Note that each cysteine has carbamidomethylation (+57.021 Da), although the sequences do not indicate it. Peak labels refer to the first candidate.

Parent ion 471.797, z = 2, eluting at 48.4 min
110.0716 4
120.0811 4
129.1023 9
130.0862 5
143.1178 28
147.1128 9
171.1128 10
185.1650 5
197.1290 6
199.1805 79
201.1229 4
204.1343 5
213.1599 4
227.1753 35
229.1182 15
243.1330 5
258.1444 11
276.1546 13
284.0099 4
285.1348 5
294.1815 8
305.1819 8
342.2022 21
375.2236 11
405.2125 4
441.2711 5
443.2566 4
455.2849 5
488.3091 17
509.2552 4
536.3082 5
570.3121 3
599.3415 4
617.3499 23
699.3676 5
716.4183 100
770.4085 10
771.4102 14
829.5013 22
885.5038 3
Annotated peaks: 129.10 is y1-H2O, 130.09 is y1-NH3, 147.11 is y1, 185.17 is internal LV-CO, 199.18 is a2, 201.12 is internal VE-CO, 213.16 is internal LV, 227.18 is b2, 229.12 is internal VE, 243.13 is internal EL, 258.14 is y2-H2O, 276.15 is y2, 342.20 is internal LVE, 375.22 is y3, 441.27 is internal VELV, 455.28 is b4, 488.31 is y4, 599.34 is y5-H2O, 617.35 is y5, 716.42 is y6, 829.50 is y7
Proposed peptide: LLVELVQ[Deamidated]K
ID confidence: confident, 99%
Formula: C44H79N9O13
Explained intensity: 75%
From protein: DnaJ homolog subfamily C member 1 (DNAJC1, Q96KC8)
Species: Homo sapiens
Neutral mass: 941.579 Da
Stretches of unproven order: none

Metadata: This one is from Homo sapiens. Proteins were proteolysed with trypsin. Method used for fragmentation: HCD.